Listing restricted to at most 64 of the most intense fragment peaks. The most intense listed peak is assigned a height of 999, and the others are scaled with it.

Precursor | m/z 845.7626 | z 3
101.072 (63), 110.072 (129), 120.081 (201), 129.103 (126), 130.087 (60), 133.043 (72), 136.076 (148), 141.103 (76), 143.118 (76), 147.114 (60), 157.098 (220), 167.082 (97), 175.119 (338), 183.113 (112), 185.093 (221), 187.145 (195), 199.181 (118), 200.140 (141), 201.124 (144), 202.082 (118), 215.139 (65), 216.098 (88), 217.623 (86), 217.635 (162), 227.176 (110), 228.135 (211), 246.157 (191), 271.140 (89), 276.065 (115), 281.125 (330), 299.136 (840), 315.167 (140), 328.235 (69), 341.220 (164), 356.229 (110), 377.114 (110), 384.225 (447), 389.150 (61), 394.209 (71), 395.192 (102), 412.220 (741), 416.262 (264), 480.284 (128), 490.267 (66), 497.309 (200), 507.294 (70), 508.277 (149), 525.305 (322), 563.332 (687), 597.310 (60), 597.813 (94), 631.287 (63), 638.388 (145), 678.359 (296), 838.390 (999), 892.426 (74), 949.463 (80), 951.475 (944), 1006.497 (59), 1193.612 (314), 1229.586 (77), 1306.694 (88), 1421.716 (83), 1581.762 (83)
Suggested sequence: PSNLLLNTTC[Carbamidomethyl]DLK[GG]IC[Carbamidomethyl]DFGLAR
Match confidence: 0.50
Other candidates: PSNLLINTTC[Carbamidomethyl]DLK[GG]IC[Carbamidomethyl]DFGLAR (0.50)
Interpreted peaks (first sequence): 175.119 y1; 246.157 y2; 416.262 y4; 563.332 y5; 678.359 y6; 838.390 y7; 951.475 y8; 1193.612 y9; 597.310 y9++; 1306.694 y10; 1421.716 y11; 1581.762 y12; 892.426 y14++; 185.093 b2; 299.136 b3; 412.220 b4; 525.305 b5; 638.388 b6; 1229.586 b11; 167.082 b2-H2O; 281.125 b3-H2O; 394.209 b4-H2O; 395.192 b4-NH3; 507.294 b5-H2O; 508.277 b5-NH3; 157.098 a2; 271.140 a3; 384.225 a4; 497.309 a5; 199.181 internal LL-CO; 200.140 internal NL-CO; 202.082 internal SN; 216.098 internal NT; 227.176 internal LL; 228.135 internal NL; 276.065 internal C[Carbamidomethyl]D; 315.167 internal SNL; 328.235 internal LK[GG]-CO; 341.220 internal NLL; 356.229 internal LK[GG]; 377.114 internal TC[Carbamidomethyl]D; 389.150 internal C[Carbamidomethyl]DL; 631.287 internal C[Carbamidomethyl]DLK[GG]; 120.081 immonium F; 133.043 immonium C(cam)

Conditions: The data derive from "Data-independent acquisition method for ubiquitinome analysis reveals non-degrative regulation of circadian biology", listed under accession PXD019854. Source species: Homo sapiens. Experimental condition: strain: U2OS; material: cells; treatment: MG132 (proteasome inhibitor); dose: 10 µM; time: 4 h; medium: DMEM with 10% fetal bovine serum; extract: diGly (K-ε-GG) antibody enrichment; fraction: pool P2. enzyme=trypsin. Data were collected with HCD fragmentation on Q Exactive.